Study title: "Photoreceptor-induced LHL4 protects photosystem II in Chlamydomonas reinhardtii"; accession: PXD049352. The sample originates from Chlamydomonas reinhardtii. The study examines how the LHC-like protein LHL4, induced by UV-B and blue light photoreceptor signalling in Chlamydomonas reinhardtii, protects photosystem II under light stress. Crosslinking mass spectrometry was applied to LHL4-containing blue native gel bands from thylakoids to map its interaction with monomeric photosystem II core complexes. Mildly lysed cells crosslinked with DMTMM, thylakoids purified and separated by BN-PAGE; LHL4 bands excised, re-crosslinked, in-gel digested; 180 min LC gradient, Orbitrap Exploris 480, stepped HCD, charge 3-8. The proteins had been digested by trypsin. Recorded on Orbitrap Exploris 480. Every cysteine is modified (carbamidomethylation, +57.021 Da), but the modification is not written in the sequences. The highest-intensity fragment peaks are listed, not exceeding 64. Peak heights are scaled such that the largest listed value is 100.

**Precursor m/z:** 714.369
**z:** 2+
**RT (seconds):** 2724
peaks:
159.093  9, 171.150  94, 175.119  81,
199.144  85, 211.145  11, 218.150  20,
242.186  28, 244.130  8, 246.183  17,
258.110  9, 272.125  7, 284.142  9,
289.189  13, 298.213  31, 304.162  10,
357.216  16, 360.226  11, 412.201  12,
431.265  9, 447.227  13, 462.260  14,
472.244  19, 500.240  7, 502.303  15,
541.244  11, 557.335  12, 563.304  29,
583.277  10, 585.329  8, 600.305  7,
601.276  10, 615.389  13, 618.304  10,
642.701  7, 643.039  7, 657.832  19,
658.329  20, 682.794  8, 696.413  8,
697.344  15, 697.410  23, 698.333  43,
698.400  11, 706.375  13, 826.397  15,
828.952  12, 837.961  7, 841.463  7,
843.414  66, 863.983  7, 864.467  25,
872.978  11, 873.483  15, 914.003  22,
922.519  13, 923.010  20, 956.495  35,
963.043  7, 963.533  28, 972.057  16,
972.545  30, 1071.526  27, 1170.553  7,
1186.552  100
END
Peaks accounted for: y9 = 1186.552, y1 = 175.119, y6 = 843.414, y5-NH3 = 698.333, y7 = 956.495, b2 = 242.186, y8 = 1071.526, y10^2 isotope = 658.329, b4 = 472.244, y10^2 = 657.832, b3 = 357.216, y5-H2O = 697.344, y6-NH3 = 826.397, a5 = 557.335, int. QPW = 412.201, int. PWQE = 541.244, y2 = 304.162, y4-NH3 = 601.276, y4 = 618.304, immonium W = 159.093, b5 = 585.329
Peptide: LKN[Deamidated]DIQPWQER [99%]
Matched intensity: 43%; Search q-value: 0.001; Protein: Photosystem II CP43 reaction center protein (psbC, P10898); Position in protein: 368-378; Organism: Chlamydomonas reinhardtii; Neutral mass: 1426.723 Da; Residues the ladder does not order: Q6-P7, W8-Q9